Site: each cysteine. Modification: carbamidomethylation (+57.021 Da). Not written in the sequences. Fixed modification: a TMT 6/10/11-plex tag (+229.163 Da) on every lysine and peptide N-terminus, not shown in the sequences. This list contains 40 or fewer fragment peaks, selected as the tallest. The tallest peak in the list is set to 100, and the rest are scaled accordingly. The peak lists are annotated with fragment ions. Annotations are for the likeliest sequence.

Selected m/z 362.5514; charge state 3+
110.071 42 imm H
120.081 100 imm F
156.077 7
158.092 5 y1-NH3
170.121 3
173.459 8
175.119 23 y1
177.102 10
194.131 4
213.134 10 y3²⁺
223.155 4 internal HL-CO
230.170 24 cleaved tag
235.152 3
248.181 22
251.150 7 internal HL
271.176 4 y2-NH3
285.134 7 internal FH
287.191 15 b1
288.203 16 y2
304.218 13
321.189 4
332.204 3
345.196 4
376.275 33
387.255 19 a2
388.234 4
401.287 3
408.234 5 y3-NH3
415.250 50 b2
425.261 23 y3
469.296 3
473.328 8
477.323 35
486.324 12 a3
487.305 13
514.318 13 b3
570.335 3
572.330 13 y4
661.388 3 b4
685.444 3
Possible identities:
- GQVFHLR [99%]
Mods: only the fixed ones
Calculated mass: 1084.6345 Da
Mass error: -1.9 ppm
Bonds covered: 6 of 6

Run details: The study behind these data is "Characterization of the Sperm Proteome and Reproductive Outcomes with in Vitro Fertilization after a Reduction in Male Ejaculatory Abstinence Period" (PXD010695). Organism of origin: Homo sapiens. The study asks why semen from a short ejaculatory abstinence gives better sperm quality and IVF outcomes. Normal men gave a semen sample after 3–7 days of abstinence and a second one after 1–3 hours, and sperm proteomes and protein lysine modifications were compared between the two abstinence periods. The sample: material: sperm from semen; clinical group: normal. Proteins were subjected to digestion with trypsin. Data were collected with HCD fragmentation on Orbitrap Fusion.